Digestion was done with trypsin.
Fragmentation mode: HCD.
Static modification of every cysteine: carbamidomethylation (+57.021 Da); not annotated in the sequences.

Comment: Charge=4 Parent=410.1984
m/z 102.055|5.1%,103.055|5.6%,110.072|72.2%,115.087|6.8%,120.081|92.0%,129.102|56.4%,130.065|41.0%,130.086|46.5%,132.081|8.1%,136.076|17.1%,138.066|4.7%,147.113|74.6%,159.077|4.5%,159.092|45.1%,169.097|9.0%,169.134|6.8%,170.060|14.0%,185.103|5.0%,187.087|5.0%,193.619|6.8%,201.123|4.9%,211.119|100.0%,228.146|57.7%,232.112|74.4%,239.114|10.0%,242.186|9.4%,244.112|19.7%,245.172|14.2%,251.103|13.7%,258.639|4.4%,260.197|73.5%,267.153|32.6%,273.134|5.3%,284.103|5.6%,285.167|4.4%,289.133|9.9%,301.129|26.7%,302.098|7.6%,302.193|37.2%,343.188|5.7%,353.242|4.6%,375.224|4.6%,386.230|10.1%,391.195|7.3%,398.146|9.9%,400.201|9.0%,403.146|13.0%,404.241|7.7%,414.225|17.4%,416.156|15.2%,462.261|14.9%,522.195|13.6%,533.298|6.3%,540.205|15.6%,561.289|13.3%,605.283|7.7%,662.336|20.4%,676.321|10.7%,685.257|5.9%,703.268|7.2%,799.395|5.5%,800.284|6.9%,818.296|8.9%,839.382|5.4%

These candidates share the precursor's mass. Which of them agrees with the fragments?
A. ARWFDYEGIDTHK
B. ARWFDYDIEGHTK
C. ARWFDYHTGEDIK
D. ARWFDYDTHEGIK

Option: C; peptide: ARWFDYHTGEDIK.

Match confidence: firm, 99%
Peak identities:
  147.113 y1
  260.197 y2
  375.224 y3
  662.336 y6
  799.395 y7
  400.201 y7 2+
  228.146 b2
  414.225 b3
  561.289 b4
  676.321 b5
  839.382 b6
  129.102 y1-H2O
  130.086 y1-NH3
  242.186 y2-H2O
  391.195 y7-H2O 2+
  211.119 b2-NH3
  386.230 a3
  533.298 a4
  159.077 internal TG
  239.114 internal HT
  273.134 internal YH-CO
  301.129 internal YH
  302.098 internal GED
  343.188 internal RW
  403.146 internal TGED
  416.156 internal DYH
  605.283 internal RWFD
  102.055 E immonium
  110.072 H immonium
  120.081 F immonium
  136.076 Y immonium
  159.092 W immonium